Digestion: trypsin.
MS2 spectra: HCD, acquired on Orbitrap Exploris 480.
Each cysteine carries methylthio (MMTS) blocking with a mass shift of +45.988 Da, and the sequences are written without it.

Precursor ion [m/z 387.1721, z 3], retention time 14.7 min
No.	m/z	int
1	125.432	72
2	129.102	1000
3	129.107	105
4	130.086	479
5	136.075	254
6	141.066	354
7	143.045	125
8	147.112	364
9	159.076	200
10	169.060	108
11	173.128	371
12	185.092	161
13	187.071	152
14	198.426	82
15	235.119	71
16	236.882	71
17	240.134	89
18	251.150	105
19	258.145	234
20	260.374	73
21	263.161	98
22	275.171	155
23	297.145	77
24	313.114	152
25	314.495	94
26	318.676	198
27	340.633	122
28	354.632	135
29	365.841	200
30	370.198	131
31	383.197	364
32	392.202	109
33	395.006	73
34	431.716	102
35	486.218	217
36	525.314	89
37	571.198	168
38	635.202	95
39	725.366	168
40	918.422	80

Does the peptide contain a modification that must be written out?
Yes. Modification entry: oxidation on M1.

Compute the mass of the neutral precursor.
Applying (m/z − 1.00728) × 3 yields 1158.494 Da.

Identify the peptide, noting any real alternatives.
M[+15.9949]DNEEHLQK (98%)

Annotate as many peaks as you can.
129.102 [y1-H2O], 130.086 [y1-NH3], 147.112 [y1], 258.145 [y2-NH3], 263.161 [y4 2+], 275.171 [y2], 313.114 [b3-CH4SO], 318.676 [y5-H2O 2+], 365.841 [parent-CH4SO 3+], 383.197 [y6-H2O 2+], 392.202 [y6 2+], 525.314 [y4], 571.198 [b5-CH4SO], 635.202 [b5]

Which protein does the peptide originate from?
non-specific serine/threonine protein kinase (AXG93_3052s1160, A0A176WKW2), residues 515 to 523.

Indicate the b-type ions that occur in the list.
b5.

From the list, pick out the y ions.
y1, y2, y4 and y6.

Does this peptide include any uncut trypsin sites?
No.